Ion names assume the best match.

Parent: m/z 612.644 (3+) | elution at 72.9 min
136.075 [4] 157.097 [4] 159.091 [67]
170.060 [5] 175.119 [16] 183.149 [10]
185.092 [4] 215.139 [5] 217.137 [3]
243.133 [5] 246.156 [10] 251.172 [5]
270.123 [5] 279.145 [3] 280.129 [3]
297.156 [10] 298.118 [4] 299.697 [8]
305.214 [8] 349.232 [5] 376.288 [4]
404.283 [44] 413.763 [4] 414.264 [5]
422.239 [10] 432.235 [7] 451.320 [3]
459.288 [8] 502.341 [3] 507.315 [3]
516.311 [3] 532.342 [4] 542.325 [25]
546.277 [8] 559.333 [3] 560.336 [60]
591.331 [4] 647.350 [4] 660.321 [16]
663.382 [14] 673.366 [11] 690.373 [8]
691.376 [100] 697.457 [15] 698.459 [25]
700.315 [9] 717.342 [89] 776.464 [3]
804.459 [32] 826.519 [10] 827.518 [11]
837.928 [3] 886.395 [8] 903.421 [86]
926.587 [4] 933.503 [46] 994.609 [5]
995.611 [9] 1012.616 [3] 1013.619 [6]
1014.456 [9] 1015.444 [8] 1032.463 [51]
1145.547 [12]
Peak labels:
  175.119 y1
  246.156 y2
  432.235 y3
  546.277 y4
  660.321 y5
  717.342 y6
  903.421 y7
  1032.463 y8
  1145.547 y9
  459.288 b2
  560.336 b3
  691.376 b4
  804.459 b5
  933.503 b6
  700.315 y6-NH3
  886.395 y7-NH3
  1014.456 y8-H2O
  1015.444 y8-NH3
  542.325 b3-H2O
  673.366 b4-H2O
  532.342 a3
  663.382 a4
  776.464 a5
  215.139 int. IE-CO
  243.133 int. IE
  159.091 imm. W
  305.214 intact tag
Matches:
1) [+304.2071]-PGTMIEWGNNWAR - 99%
PTMs: a TMTpro tag on the N-terminus
Explained intensity: 73%
Backbone bonds with an ion: 11 of 12
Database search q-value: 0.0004
Protein: Protein NipSnap homolog 1 (Nipsnap1, O55125)
Location: 194-206
Taxon: Mus musculus
Observed mass: 1834.910 Da

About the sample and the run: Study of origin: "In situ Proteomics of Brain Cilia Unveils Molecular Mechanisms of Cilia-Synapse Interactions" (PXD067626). organism=Mus musculus. For digestion, trypsin was used. Ions fragmented via HCD.